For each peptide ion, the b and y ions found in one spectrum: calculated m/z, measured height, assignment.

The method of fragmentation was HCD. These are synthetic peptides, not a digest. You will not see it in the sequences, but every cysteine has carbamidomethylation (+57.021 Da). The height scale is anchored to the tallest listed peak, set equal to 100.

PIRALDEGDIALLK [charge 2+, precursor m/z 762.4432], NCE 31
147.113 68 y1
211.144 5 b2
260.197 73 y2
367.245 7 b3
373.281 36 y3
438.282 1 b4
444.318 14 y4
484.246 61 b9++
540.788 42 b10++
551.366 5 b5
557.402 23 y5
576.306 49 b11++
632.848 11 b12++
666.393 36 b6
729.451 3 y7
795.436 9 b7
858.493 14 y8
967.484 100 b9
973.520 2 y9
1080.568 18 b10
1157.641 5 y11
1264.690 76 b12

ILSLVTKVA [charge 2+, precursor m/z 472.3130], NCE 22
189.123 8 y2
227.175 76 b2
259.171 1 y5++
314.207 13 b3
315.713 1 y6++
317.218 5 y3
359.229 5 y7++
378.255 9 b7++
415.771 4 y8++
418.266 16 y4
427.292 4 b4
427.789 14 b8++
517.334 24 y5
526.360 6 b5
627.408 2 b6
630.419 11 y6
717.451 100 y7
755.503 9 b7
830.535 9 y8
854.571 5 b8

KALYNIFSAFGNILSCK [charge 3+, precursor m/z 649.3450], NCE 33
147.113 40 y1
307.143 33 y2
394.175 75 y3
469.742 16 y8++
476.287 23 b4
507.260 88 y4
590.330 30 b5
620.344 21 y5
703.414 77 b6
734.387 26 y6
791.408 100 y7
850.482 25 b7
938.476 69 y8
1008.551 41 b9
1096.546 30 y10

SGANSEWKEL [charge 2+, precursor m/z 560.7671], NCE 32
132.102 33 y1
145.061 100 b2
216.098 51 b3
261.145 7 y2
330.141 18 b4
389.239 66 y3
417.173 8 b5
430.698 1 b8++
453.222 1 y7++
488.740 1 y8++
495.220 3 b9++
546.215 7 b6
575.319 49 y4
704.361 14 y5
732.295 10 b7
791.393 32 y6
860.390 3 b8
905.436 27 y7
976.473 8 y8
989.432 19 b9
1033.495 6 y9

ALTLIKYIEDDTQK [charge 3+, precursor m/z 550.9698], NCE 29
147.113 11 y1
185.128 33 b2
275.171 2 y2
286.176 8 b3
376.219 9 y3
491.246 8 y4
570.283 23 y9++
606.273 17 y5
626.825 30 y10++
683.367 19 y11++
733.891 100 y12++
735.316 33 y6
803.503 4 b7
848.400 20 y7
1011.463 42 y8
1139.558 19 y9
1252.642 3 y10

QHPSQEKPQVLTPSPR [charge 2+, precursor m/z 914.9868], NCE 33
175.119 9 y1
266.125 21 b2
272.172 4 y2
456.257 17 y4
557.304 14 y5
561.835 3 y10++
670.388 8 y6
733.902 5 y13++
769.457 4 y7
782.428 100 y14++
850.958 8 y15++
994.568 84 y9
1122.663 20 y10
1251.706 12 y11
1379.764 3 y12
1466.796 6 y13
1563.849 69 y14

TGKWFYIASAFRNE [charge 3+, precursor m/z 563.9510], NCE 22
148.060 5 y1
159.076 10 b2
262.103 3 y2
283.140 3 y4++
287.171 6 b3
318.659 6 y5++
362.175 19 y6++
392.195 21 b6++
397.693 23 y7++
418.204 11 y3
448.737 36 b7++
454.235 6 y8++
473.251 2 b4
484.255 30 b8++
527.771 12 b9++
535.767 2 y9++
565.273 76 y4
620.319 8 b5
636.310 41 y5
714.875 5 b12++
723.342 100 y6
766.388 2 y12++
771.896 3 b13++
783.382 65 b6
794.379 80 y7
896.466 29 b7
907.463 6 y8
967.504 10 b8
1054.536 2 b9
1125.573 1 b10